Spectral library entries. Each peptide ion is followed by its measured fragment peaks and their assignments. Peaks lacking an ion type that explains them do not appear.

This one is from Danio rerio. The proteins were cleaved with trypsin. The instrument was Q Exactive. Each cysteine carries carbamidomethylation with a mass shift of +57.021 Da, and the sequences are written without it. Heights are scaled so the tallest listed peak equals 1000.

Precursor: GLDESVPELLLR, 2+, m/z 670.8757
102.055,80 immonium E
143.118,276 a2+
171.112,139 b2+
175.119,137 y1+
187.108,42 internal-SV
201.123,60 internal-LD-CO
217.081,48 internal-ES
229.117,46 internal-LD
245.076,148 internal-DE
286.139,116 b3+
314.098,110 internal-DES-H2O
332.108,45 internal-DES
340.185,56 internal-PEL
514.370,75 y4+
723.438,40 y6-NH3+
740.464,1000 y6+
839.533,117 y7+
926.566,231 y8+
1055.616,76 y9+
1170.631,93 y10+
Estimated probability: 0.99

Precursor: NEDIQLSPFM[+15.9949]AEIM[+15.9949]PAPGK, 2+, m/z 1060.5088
147.112,185 y1+
204.133,151 y2+
216.099,178 a2+
244.092,634 b2+
301.186,923 y3+
357.175,238 internal-DIQ
359.118,1000 b3+
444.206,209 a4+
469.274,547 y5+
472.202,305 b4+
616.311,279 y6+
1256.625,537 y12-CH4SO+
1320.624,540 y12+
1343.665,484 y13-CH4SO+
1407.651,267 y13+
1456.747,249 y14-CH4SO+
1631.756,158 y15-NH3+
Estimated probability: 0.99